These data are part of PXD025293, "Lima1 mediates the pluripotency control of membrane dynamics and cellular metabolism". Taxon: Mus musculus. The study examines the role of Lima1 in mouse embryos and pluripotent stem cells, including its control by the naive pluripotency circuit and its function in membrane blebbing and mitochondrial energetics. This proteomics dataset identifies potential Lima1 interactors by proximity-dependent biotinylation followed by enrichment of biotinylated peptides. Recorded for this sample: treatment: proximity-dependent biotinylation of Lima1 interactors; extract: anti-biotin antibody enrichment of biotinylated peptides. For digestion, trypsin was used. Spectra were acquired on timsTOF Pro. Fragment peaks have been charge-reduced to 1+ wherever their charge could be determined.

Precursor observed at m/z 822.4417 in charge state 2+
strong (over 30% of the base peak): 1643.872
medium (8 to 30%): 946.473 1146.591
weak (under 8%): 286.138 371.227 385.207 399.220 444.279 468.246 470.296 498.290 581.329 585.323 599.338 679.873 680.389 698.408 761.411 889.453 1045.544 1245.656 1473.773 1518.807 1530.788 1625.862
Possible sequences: {"IGDIVTVGEC[Carbamidomethyl]RPLSK": 0.99}
Chemical formula: C70H122N20O23S
Calculated mass: 1642.8712 Da
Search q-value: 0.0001
Measured neutral mass: 1642.869 Da
Termini: one end was not made by the enzyme
Stretches of unproven order: E9-R11, P12-K15
Labelled peaks: b3 = 286.138, a4 = 371.227, int. GDIV = 385.207, b4 = 399.220, y4 = 444.279, a5 = 470.296, b5 = 498.290, b6-H2O = 581.329, b6 = 599.338, y12++ = 679.873, b7-H2O = 680.389, b7 = 698.408, y7 = 889.453, y8 = 946.473, y9 = 1045.544, y10 = 1146.591, y11 = 1245.656, y13 = 1473.773, y14 = 1530.788, prec = 1643.872